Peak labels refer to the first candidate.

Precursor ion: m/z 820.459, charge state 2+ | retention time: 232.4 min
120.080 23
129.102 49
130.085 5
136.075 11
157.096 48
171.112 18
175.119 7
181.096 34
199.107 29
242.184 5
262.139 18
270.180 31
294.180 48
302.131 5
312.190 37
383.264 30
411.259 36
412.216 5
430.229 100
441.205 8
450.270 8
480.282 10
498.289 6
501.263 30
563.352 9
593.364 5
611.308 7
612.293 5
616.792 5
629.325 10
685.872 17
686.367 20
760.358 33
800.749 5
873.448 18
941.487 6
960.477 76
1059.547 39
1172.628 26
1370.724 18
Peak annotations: a1 129.10; y1-NH3 130.09; b1 157.10; PT-CO internal 171.11; PT-H2O internal 181.10; PT internal 199.11; a2 242.18; y2 262.14; b2 270.18; IPT-H2O internal 294.18; IPT internal 312.19; PTLV internal 411.26; y4-H2O 412.22; y4 430.23; b4-H2O 450.27; PTLVS internal 498.29; y5 501.26; b5-H2O 563.35; y6-H2O 611.31; y6-NH3 612.29; y6 629.33; y13^2 685.87; y7 760.36; y8 873.45; y9 960.48; y10 1059.55; y11 1172.63; y13 1370.72
Call: (+43.01)-LIPTLVSIMQAPADK
Certainty: 99%
Chemical formula: C73H126N18O22S
Calculated monoisotopic mass: 1638.9015 Da
Protein: Importin-9 (IPO9, Q96P70)
Taxon: Homo sapiens

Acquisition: Organism: Homo sapiens. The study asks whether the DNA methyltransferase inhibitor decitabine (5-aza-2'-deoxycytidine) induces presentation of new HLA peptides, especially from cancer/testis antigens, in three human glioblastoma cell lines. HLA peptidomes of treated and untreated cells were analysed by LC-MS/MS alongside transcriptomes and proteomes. The sample: material: glioblastoma cell line cells. Precursor fragmentation: HCD.